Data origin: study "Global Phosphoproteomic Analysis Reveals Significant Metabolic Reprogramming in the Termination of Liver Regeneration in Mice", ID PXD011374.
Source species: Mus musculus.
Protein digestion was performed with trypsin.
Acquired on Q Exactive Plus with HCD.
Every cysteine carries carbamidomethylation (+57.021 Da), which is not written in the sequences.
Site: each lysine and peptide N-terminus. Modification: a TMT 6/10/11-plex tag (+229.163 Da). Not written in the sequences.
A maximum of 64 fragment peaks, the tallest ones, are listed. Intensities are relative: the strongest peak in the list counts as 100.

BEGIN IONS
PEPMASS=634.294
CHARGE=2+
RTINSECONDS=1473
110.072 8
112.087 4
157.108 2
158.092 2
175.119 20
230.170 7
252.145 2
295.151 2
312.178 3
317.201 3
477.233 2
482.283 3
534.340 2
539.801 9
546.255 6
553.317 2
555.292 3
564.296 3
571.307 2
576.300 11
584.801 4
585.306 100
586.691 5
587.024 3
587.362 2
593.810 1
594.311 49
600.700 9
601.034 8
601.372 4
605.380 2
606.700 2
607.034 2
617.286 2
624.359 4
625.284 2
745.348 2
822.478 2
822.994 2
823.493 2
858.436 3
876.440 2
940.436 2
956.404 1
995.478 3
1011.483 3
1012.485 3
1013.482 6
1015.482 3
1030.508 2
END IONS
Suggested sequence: SCS[Phospho]AAGLHR, firm
Elemental formula: C45[13C]4H84N16[15N]O18PS
Calculated monoisotopic mass: 1266.5743 Da
Explained intensity: 54%
Bonds covered: 7 of 8
Protein: 5'-AMP-activated protein kinase catalytic subunit alpha-2 (Prkaa2, Q8BRK8)
Protein positions: 489-497
Residues whose order the peaks leave open: G6-L7
Fragment annotation: imm H = 110.07, imm R-NH3 = 112.09, y1-H2O = 157.11, y1-NH3 = 158.09, y1 = 175.12, tag ion = 230.17, y2-NH3 = 295.15, y2 = 312.18, b1 = 317.20, b2 = 477.23, y4 = 482.28, b3-H3PO4 = 546.26, y5 = 553.32, parent-H3PO4²⁺ = 585.31, b4-H3PO4 = 617.29, y6 = 624.36, parent-H2O²⁺ = 625.28, b6-H3PO4 = 745.35, b7-H3PO4 = 858.44, b7 = 956.40